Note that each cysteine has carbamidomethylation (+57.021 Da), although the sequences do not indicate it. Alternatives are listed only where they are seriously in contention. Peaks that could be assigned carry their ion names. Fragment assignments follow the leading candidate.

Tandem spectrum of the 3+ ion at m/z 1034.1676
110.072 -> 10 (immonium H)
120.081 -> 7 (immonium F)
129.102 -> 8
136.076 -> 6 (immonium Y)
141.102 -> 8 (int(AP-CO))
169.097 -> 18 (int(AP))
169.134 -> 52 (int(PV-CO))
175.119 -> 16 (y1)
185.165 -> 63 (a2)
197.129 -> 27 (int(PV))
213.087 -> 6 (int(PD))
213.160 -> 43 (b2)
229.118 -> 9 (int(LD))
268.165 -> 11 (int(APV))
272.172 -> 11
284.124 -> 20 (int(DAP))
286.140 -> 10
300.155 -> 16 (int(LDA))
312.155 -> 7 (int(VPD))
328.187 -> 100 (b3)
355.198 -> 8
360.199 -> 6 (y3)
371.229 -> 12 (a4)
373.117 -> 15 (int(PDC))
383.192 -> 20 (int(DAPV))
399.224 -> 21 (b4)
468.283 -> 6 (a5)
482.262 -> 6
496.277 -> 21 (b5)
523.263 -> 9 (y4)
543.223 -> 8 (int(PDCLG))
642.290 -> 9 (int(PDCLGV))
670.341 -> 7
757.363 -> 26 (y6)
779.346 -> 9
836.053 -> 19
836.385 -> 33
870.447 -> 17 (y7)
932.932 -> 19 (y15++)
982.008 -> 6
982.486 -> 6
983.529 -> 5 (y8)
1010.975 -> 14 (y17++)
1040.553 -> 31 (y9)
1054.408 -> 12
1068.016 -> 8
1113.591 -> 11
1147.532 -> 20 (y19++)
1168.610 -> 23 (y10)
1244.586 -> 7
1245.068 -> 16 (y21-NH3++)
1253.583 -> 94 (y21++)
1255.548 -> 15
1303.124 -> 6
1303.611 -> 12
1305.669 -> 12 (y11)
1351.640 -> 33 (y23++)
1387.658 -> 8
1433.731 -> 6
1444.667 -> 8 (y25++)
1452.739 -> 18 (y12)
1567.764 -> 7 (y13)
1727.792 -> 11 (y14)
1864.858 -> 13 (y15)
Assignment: VLDAPVPDCLGVHCDFHQGLLSFYNAR - very strong
PTMs: only the fixed ones | Molecular formula: C138H206N38O40S2 | Calculated monoisotopic mass: 3099.4695 Da | Share of listed intensity explained: 82% | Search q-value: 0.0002 | Protein: Fibronectin type III and SPRY domain-containing protein 1 (FSD1, Q9BTV5) | Organism: Homo sapiens | Neutral mass: 3099.481 Da | Stretches of unproven order: V1-L2, P7-D8, C9-L10, G11-V12, S22-F23, N25-A26

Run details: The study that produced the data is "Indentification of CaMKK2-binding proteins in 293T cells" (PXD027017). The sample derives from Homo sapiens. Proteolysis was carried out with trypsin. The peptide ions were fragmented by HCD; the mass spectrometer was Q Exactive.